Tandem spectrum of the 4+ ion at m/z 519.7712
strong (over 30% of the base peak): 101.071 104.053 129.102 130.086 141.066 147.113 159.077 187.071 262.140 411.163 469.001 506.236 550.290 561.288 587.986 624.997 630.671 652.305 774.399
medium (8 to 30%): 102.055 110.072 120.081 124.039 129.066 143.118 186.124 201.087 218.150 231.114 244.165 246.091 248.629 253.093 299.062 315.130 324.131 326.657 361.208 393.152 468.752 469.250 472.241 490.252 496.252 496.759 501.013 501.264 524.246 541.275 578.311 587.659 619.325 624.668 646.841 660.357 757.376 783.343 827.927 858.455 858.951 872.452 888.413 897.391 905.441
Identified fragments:
m/z 147.113: y1+ +K
m/z 218.150: y2+ +A
m/z 578.311: y10++
m/z 646.841: y11++ +H
m/z 550.290: y14+++ +ARE
m/z 587.986: y15+++ +I
m/z 630.671: y16+++ +Q
m/z 187.071: b2+ +GE
m/z 315.130: b3+ +Q
m/z 129.102: y1-H2O+
m/z 130.086: y1-NH3+
m/z 159.077: a2+
m/z 324.131: int. EHG
m/z 101.071: Q immonium
m/z 102.055: E immonium
m/z 110.072: H immonium
m/z 120.081: F immonium
Suggested sequence: GEQIAREHGIRFFETSAK
Reliability: 0.90
PTMs: none; Chemical formula: C91H142N28O28; Theoretical neutral mass: 2075.0548 Da; Share of listed intensity explained: 42%; Backbone bonds with an ion: 7 of 17; Species: Homo sapiens

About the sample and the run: Organism of origin: Homo sapiens. Sample details: method: Q Exactive, LC-MS/MS. Peptides were generated by digestion with trypsin. Fragmentation mode: HCD.